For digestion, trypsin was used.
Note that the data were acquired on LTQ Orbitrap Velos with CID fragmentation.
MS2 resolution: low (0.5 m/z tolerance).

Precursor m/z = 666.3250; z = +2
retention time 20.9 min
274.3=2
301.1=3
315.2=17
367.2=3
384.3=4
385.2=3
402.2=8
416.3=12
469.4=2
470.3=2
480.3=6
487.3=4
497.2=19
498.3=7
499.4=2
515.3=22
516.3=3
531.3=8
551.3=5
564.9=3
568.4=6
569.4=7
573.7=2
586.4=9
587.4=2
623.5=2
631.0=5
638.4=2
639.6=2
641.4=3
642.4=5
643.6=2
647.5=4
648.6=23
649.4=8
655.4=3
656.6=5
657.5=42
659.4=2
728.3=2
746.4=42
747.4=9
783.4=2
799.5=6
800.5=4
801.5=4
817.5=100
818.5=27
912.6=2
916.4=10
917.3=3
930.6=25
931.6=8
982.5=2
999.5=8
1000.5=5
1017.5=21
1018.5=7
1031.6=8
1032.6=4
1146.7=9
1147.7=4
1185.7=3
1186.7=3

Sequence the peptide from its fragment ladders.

The 2+ precursor at m/z 666.3250 corresponds to a neutral mass of 1330.635 Da.

y series, read from the C-terminus, starting from water plus a proton (19.018):
y? 315.2: +296.2 = a gap of unknown composition
y? 416.3: +101.1 = T
y? 531.3: +115.0 = D
y? 659.4: +128.1 = K/Q
y? 746.4: +87.0 = S
y? 817.5: +71.1 = A
y? 930.6: +113.1 = L/I
y? 1031.6: +101.0 = T
y? 1146.7: +115.1 = D
Step from the final y ion to the whole peptide (MH+): 184.9 = possibly A + N, or G + K/Q

b series, reading in from the N-terminus, initial value a proton (1.007):
b? 301.1: +300.1 = possibly H + Y, or N + W
b? 402.2: +101.1 = T
b? 515.3: +113.1 = L/I
b? 586.4: +71.1 = A
b? 801.5: +215.1 = possibly K/Q + S, or N + T
b? 916.4: +114.9 = D
b? 1017.5: +101.1 = T
b? 1185.7: +168.2 = possibly A + P
Difference between MH+ less water and the last b ion: 127.9 = K/Q

What the steps support is <184.9>DTLAS(K/Q)DT<168.2>(K/Q); they leave the rest open. Mass does not tell L from I, so L stands for either.

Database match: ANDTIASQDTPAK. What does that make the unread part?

AN accounts for the 184.9 gap (calc. 185.080).
PA accounts for the 168.2 gap (calc. 168.090).
Calculated mass 1330.636 Da; observed 1330.635 Da.

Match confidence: almost certain, 99%
Fragment ions: 315.2 -> y_3 | 416.3 -> y_4 | 531.3 -> y_5 | 659.4 -> y_6 | 746.4 -> y_7 | 817.5 -> y_8 | 930.6 -> y_9 | 1031.6 -> y_10 | 1146.7 -> y_11 | 631.0 -> y_12^2 | 301.1 -> b_3 | 402.2 -> b_4 | 515.3 -> b_5 | 586.4 -> b_6 | 801.5 -> b_8 | 916.4 -> b_9 | 1017.5 -> b_10 | 1185.7 -> b_12 | 641.4 -> y_6-18 | 642.4 -> y_6-17 | 728.3 -> y_7-18 | 799.5 -> y_8-18 | 384.3 -> b_4-18 | 497.2 -> b_5-18 | 568.4 -> b_6-18 | 569.4 -> b_6-17 | 655.4 -> b_7-18 | 783.4 -> b_8-18 | 999.5 -> b_10-18 | 487.3 -> a_5 | 657.5 -> p-18^2 | 516.3 -> b_5 13C | 587.4 -> b_6 13C | 747.4 -> y_7 13C | 818.5 -> y_8 13C | 917.3 -> b_9 13C | 931.6 -> y_9 13C | 1018.5 -> b_10 13C | 1032.6 -> y_10 13C | 1147.7 -> y_11 13C | 1186.7 -> b_12 13C